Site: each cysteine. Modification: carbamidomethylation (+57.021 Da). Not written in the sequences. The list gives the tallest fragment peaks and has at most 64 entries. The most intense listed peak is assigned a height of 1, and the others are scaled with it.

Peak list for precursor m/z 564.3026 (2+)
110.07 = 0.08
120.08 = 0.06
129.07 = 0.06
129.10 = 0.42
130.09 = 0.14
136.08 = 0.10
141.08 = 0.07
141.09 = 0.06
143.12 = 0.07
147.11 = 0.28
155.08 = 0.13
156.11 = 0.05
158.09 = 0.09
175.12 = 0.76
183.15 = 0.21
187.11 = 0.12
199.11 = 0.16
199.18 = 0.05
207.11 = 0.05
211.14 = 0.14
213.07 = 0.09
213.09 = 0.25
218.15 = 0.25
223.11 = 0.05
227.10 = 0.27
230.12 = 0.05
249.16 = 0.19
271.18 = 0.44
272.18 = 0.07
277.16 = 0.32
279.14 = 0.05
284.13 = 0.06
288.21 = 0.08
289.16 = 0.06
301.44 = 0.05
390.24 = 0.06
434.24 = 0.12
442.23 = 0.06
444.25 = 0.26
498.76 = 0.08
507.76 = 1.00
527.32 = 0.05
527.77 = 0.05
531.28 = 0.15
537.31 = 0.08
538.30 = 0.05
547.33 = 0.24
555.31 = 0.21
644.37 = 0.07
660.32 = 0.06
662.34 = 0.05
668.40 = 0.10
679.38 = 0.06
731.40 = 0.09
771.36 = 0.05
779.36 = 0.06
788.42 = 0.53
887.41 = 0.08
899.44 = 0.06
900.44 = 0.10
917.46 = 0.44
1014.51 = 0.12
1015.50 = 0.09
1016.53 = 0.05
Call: LPEGSLSPEAK (99%)
Chemical formula: C49H82N12O18
Theoretical neutral mass: 1126.5870 Da
Error: +3.2 ppm
Explained intensity: 45%
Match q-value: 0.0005
Protein: Thimet oligopeptidase isoform X1 (thop1, A0AC58GQ34)
Organism: Danio rerio
Neutral mass: 1126.591 Da
Residues whose order the peaks leave open: P8-E9
Ion assignments: 129.10 y1-H2O | 130.09 y1-NH3 | 147.11 y1 | 183.15 a2 | 211.14 b2 | 218.15 y2 | 284.13 PEG internal | 444.25 y4 | 498.76 y10-H2O(2+) | 507.76 y10(2+) | 531.28 y5 | 644.37 y6 | 731.40 y7 | 788.42 y8 | 899.44 y9-H2O | 900.44 y9-NH3 | 917.46 y9 | 1014.51 y10

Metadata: The sample was obtained from Danio rerio. GI tract homogenized in 1% SDS with sonication; proteins run ~2 cm into 12% SDS-PAGE, in-gel reduction, alkylation and trypsin digestion; peptides extracted with formic acid/acetonitrile; label-free LC-MS/MS on Q Exactive HF. The sample: material: gastrointestinal tract. Peptides were produced with trypsin as the protease. Data were collected with HCD fragmentation on Q Exactive HF.